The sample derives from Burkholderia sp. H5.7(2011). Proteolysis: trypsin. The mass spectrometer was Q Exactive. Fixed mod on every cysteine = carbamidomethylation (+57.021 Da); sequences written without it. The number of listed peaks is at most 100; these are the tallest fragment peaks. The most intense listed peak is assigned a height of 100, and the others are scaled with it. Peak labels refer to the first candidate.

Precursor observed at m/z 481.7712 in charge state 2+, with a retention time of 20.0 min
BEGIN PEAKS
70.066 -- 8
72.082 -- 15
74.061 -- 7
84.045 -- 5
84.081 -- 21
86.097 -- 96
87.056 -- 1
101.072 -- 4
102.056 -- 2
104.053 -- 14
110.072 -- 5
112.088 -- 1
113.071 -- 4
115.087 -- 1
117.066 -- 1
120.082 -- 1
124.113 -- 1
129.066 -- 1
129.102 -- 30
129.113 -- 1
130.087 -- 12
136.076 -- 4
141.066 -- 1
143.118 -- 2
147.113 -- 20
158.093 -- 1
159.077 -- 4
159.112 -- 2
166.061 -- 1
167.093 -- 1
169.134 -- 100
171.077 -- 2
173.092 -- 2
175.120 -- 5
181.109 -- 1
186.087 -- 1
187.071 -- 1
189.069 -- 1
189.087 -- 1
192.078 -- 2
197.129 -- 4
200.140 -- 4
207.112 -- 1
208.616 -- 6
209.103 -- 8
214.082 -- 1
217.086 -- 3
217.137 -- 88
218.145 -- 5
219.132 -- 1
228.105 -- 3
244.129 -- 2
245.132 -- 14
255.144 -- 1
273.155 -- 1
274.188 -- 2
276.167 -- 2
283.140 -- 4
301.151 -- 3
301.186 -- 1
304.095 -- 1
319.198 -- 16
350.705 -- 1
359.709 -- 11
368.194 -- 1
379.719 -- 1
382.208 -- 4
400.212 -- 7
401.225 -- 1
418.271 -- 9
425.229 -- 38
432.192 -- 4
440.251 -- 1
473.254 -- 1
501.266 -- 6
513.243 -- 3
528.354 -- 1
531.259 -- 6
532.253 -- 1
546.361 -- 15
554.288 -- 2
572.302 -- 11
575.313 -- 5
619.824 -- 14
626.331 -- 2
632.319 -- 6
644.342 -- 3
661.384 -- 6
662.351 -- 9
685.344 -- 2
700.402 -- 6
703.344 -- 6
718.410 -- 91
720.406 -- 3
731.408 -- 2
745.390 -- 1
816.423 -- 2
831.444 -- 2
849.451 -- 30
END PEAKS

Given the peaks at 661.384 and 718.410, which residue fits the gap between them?
The gap comes to 57.026. The residue that fits is glycine (G), residue mass 57.021.

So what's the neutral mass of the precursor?
With 1.00728 as the proton mass, (m/z − 1.00728) × 2 = 961.528 Da.

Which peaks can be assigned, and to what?
147.113 -> y1, 319.198 -> y3, 418.271 -> y4, 546.361 -> y5, 661.384 -> y6, 718.410 -> y7, 359.709 -> y7^2, 849.451 -> y8, 425.229 -> y8^2, 245.132 -> b2, 644.342 -> b6, 745.390 -> b7, 816.423 -> b8, 129.102 -> y1-H2O, 130.087 -> y1-NH3, 200.140 -> y2-H2O, 301.186 -> y3-H2O, 528.354 -> y5-H2O, 700.402 -> y7-H2O, 350.705 -> y7-H2O^2, 831.444 -> y8-H2O, 626.331 -> b6-H2O, 217.137 -> a2, 473.254 -> p-NH3^2, 173.092 -> int. TA, 189.069 -> int. MG, 244.129 -> int. DK, 301.151 -> int. GDK, 304.095 -> int. MGD, 432.192 -> int. MGDK, 72.082 -> Imm-V, 74.061 -> Imm-T, 84.081 -> Imm-K-NH3, 86.097 -> Imm-L/I, 104.053 -> Imm-M

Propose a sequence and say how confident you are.
- LMGDKVTAK (firm)

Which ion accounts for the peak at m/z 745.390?
Ion b7 is the peak at m/z 745.390: the first 7 residues (LMGDKVT), charge 1+.